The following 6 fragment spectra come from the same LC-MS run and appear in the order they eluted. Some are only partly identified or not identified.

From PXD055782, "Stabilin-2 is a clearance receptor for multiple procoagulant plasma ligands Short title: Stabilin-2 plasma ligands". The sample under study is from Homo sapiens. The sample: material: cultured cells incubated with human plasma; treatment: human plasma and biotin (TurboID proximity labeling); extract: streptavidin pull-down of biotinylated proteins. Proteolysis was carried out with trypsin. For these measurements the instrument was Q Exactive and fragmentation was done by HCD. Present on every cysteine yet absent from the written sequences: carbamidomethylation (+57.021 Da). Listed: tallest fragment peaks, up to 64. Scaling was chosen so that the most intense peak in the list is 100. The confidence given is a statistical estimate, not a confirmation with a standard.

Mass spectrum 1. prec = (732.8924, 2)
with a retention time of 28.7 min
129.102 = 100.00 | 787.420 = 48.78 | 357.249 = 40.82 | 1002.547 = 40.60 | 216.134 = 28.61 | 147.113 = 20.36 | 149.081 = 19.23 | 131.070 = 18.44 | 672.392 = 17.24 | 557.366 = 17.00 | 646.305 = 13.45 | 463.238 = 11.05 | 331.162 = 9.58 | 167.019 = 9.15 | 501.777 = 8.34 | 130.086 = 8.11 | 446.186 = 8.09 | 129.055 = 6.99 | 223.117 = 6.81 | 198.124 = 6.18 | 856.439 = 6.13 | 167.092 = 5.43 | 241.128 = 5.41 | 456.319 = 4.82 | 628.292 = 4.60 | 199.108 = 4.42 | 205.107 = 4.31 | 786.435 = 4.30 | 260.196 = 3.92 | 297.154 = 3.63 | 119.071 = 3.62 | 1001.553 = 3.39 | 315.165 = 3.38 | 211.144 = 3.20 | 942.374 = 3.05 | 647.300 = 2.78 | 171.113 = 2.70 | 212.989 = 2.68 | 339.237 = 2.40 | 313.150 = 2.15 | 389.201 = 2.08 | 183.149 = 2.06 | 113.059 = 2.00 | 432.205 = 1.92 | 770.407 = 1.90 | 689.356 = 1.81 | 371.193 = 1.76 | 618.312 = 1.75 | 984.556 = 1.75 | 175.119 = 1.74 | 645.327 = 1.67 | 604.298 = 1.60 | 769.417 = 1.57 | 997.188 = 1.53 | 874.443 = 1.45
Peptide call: unknown

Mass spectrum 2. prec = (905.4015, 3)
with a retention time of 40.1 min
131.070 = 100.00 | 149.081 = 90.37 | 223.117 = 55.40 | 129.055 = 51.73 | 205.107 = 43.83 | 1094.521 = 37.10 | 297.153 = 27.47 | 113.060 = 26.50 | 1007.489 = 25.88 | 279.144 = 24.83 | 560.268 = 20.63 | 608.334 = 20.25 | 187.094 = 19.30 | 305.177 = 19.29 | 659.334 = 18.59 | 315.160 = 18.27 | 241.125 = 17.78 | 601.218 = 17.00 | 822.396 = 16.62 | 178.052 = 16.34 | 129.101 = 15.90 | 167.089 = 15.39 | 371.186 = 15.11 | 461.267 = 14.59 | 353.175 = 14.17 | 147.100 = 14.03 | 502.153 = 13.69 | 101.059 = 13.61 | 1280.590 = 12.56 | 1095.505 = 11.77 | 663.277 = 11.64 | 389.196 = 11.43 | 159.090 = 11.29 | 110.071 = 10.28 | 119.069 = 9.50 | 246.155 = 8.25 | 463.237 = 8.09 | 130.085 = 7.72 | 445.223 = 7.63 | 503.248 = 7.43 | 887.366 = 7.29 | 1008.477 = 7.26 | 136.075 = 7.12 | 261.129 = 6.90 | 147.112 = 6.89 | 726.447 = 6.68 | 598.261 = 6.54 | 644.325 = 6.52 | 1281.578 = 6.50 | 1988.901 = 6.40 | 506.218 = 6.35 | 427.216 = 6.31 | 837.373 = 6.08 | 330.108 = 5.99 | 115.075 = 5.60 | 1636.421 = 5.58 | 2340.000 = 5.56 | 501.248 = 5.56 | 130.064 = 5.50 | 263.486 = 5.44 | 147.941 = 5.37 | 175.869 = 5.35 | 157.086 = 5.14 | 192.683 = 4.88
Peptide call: unknown

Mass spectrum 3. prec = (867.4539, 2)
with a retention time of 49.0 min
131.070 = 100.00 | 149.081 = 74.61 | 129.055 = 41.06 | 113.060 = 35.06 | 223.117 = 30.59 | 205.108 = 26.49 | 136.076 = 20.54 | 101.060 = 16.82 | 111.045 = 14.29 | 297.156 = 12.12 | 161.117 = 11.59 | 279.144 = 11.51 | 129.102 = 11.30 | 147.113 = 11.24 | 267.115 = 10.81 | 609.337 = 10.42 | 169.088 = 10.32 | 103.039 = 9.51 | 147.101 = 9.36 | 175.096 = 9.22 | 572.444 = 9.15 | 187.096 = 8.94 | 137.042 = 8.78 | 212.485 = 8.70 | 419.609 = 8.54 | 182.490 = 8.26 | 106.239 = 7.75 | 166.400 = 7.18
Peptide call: no peptide assigned

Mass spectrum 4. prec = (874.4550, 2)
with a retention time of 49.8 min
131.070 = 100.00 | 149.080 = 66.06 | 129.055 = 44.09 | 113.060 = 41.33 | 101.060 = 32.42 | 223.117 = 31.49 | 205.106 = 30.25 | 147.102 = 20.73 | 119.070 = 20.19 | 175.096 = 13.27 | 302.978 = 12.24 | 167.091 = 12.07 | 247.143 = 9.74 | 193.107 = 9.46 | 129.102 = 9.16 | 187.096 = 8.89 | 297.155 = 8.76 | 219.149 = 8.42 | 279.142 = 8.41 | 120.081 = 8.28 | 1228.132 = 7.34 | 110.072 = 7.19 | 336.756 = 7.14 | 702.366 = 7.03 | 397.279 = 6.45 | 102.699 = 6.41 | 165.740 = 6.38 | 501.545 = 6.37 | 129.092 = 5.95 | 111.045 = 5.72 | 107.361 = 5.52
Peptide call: no peptide assigned

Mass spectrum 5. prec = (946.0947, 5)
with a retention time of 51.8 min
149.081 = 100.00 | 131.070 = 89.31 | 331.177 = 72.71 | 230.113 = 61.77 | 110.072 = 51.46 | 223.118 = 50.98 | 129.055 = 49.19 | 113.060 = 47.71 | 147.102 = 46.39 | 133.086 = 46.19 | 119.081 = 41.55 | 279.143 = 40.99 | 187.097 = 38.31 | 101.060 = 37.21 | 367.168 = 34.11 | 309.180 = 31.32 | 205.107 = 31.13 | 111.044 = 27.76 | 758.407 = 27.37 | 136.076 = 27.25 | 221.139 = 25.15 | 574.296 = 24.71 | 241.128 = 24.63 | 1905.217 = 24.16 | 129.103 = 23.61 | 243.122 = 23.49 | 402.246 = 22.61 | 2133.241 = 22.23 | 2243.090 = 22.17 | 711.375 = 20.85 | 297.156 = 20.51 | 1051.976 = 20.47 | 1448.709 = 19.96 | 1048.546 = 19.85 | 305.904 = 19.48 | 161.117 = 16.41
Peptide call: not identified

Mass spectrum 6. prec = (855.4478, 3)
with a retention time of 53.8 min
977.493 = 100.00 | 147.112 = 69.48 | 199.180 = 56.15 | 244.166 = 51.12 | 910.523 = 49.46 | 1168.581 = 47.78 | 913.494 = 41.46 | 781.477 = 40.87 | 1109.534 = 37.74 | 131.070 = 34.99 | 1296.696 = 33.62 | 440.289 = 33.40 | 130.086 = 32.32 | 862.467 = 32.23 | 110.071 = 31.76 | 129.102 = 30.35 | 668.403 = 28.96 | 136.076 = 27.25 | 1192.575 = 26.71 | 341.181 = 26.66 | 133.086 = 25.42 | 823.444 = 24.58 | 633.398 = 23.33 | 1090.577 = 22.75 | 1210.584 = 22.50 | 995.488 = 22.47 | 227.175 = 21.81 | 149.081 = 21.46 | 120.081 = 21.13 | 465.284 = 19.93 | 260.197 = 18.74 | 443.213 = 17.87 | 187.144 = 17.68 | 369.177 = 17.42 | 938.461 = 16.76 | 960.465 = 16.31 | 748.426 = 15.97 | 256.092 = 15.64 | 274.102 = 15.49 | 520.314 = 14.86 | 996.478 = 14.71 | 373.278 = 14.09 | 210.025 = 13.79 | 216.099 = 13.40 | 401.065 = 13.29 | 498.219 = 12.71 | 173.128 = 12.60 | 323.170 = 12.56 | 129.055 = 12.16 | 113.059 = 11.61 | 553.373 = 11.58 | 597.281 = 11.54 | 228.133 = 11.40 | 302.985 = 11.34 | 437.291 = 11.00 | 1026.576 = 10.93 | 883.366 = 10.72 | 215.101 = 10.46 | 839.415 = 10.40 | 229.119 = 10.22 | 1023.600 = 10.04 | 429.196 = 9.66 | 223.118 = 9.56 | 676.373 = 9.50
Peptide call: not identified